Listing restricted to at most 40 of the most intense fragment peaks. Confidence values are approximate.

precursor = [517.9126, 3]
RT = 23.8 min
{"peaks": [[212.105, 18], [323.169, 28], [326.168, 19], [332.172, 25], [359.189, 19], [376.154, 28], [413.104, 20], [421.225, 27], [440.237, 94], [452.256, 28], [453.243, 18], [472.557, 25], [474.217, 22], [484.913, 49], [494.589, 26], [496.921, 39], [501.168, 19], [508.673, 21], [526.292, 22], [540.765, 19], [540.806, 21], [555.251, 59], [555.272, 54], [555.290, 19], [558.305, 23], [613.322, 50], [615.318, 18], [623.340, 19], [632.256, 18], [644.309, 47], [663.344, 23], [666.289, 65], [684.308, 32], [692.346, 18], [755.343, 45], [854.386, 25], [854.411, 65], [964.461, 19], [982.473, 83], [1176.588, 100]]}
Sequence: M(+15.99)VEPPQGLEDAGHR
Certainty: almost certain, 99%
Formula: C64H102N20O23S
Theoretical neutral mass: 1550.7147 Da
Mass error: +0.8 ppm
Explained intensity: 37%
Backbone bonds with an ion: 6 of 13
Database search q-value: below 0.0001
Taxon: Caulobacter vibrioides
Precursor neutral mass: 1550.716 Da
Residues whose order the peaks leave open: M1-E3, E9-D10, A11-R14
Fragment assignments:
440.237 y4
684.308 y6
854.411 y8
982.473 y9
1176.588 y11
376.154 b3
755.343 b7
964.461 y9-18
644.309 y12-18^2

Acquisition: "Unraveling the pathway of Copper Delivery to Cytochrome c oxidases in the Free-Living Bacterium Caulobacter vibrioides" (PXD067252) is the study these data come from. The sample derives from Caulobacter vibrioides NA1000. The sample: strain: NA1000; material: whole cells. Protease: trypsin. Instrument of acquisition: timsTOF Pro.